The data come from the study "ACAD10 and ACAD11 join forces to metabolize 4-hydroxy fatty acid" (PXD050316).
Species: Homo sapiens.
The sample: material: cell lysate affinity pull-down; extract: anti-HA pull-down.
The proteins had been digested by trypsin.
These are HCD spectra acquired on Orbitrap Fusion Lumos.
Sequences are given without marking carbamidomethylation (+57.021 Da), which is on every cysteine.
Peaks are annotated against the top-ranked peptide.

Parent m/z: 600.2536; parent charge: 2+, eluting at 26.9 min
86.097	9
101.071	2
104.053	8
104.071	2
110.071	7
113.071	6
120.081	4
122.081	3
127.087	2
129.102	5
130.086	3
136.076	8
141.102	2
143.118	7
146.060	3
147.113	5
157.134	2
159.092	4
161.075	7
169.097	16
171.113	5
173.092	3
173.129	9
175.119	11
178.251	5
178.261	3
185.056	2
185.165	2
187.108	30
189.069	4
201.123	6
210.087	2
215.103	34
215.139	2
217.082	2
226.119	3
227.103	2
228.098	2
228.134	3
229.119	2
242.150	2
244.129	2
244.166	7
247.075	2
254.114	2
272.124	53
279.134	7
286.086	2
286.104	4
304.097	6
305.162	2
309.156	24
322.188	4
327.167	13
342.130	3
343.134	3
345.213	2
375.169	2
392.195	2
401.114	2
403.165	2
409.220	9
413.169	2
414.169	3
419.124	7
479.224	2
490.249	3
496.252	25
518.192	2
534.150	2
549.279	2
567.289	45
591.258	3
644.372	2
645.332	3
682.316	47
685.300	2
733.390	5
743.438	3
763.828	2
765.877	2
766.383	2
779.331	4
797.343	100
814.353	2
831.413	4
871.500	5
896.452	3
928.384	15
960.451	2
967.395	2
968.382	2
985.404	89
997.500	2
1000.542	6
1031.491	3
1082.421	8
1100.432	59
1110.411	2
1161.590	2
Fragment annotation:
  104.05 immonium M
  120.08 immonium F
  161.08 int(GM-CO)
  175.12 y1
  187.11 a2
  189.07 int(GM)
  215.10 b2
  244.13 a3
  247.08 int(MD)
  254.11 b3-H2O
  272.12 b3
  304.10 int(DGM)
  305.16 y2-NH3
  322.19 y2
  375.17 a4
  392.20 y3-NH3
  403.17 b4
  409.22 y3
  419.12 int(DGMD)
  479.22 y4-NH3
  496.25 y4
  518.19 b5
  549.28 y5-H2O
  567.29 y5
  682.32 y6
  779.33 y7-H2O
  797.34 y7
  928.38 y8
  967.40 y9-H2O
  968.38 y9-NH3
  985.40 y9
  1082.42 y10-H2O
  1100.43 y10
Proposed sequence: VDGMDDASSFR
Confidence: 0.99
Modifications: none
Theoretical neutral mass: 1198.4925 Da
Bond coverage: 10 of 10
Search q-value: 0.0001
Observed mass: 1198.493 Da
Stretches of unproven order: none